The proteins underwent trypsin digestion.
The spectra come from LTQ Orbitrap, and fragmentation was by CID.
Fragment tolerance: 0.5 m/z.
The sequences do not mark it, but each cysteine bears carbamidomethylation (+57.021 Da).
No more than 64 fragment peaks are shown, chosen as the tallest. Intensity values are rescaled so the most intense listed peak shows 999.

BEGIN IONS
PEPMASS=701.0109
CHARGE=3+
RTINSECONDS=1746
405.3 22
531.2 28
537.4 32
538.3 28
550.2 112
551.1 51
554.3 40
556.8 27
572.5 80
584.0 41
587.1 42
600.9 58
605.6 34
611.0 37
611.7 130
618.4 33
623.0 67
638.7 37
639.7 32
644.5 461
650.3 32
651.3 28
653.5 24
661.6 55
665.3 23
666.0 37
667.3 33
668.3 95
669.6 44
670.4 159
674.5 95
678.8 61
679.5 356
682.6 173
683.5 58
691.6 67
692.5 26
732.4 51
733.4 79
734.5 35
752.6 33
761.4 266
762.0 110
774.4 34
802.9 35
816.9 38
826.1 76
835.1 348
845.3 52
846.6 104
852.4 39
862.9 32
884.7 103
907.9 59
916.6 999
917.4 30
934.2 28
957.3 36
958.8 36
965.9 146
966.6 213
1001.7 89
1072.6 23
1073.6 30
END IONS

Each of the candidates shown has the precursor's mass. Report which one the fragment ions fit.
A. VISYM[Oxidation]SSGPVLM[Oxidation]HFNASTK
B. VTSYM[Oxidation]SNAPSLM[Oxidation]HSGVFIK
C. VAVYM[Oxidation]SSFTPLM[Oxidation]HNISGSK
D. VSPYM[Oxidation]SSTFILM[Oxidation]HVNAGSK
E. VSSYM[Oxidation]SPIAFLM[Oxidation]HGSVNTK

C fits best.

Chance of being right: 99%
Assignments: 600.9: y11^2+, 674.5: y12^2+, 761.4: y14^2+, 835.1: y15^2+, 916.6: y16^2+, 611.7: y16^3+, 965.9: y17^2+, 644.5: y17^3+, 1001.7: y18^2+, 668.3: y18^3+, 667.3: b6, 550.2: y10^2+ or b10^2+